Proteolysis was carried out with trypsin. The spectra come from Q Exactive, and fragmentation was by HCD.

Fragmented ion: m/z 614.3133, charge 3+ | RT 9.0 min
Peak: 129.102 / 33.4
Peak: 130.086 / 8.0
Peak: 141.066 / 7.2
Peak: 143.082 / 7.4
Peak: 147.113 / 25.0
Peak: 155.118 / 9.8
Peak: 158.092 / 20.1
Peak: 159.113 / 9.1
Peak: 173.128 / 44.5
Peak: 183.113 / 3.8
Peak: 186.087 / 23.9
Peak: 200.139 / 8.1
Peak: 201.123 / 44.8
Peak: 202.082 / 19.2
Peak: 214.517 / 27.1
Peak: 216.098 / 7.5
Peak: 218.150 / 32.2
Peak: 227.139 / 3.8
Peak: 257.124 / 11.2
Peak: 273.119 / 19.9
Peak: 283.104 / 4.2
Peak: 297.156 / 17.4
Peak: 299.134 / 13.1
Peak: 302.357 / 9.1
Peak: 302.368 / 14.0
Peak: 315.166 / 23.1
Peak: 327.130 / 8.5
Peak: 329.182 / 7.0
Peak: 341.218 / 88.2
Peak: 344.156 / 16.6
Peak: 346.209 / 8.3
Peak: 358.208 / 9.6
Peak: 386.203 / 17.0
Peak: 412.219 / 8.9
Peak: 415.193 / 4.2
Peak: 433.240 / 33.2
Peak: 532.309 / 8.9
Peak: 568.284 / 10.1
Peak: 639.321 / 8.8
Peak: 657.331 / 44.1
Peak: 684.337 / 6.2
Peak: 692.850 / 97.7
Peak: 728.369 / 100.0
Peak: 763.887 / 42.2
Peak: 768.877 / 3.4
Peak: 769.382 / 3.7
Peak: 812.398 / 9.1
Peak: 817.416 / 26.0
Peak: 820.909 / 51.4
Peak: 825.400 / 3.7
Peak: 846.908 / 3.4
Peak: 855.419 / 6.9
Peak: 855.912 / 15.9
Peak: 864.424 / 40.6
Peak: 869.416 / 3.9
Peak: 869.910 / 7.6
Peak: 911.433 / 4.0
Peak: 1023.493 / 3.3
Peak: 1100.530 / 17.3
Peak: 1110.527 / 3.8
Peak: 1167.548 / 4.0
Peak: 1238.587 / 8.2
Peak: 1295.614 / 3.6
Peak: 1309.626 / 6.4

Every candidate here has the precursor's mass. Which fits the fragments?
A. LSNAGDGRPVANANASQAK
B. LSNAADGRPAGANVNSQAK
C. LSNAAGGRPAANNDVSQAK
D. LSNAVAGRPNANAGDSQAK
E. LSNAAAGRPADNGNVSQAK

Best fit: E
Per candidate, the matched b and y ions number 12 for A, 13 for B, 15 for C, 12 for D and 18 for E.

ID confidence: 0.99
Peaks accounted for:
129.102,y1-18
130.086,y1-17
143.082,int AA
147.113,y1
158.092,int NA-28
173.128,a2
183.113,b2-18
186.087,int NA
200.139,y2-18
201.123,b2
202.082,int SN
216.098,int SQ
218.150,y2
257.124,int NAA
273.119,int SNA
297.156,b3-18
315.166,b3
329.182,y3-17
344.156,int SNAA
346.209,y3
358.208,a4
386.203,b4
433.240,y4
532.309,y5
657.331,y13^2
684.337,y14-17^2
692.850,y14^2
728.369,y15^2
763.887,y16^2
812.398,b17^2
817.416,y8
820.909,y17^2
855.419,y18-18^2
855.912,y18-17^2
864.424,y18^2
1100.530,y11
1309.626,b14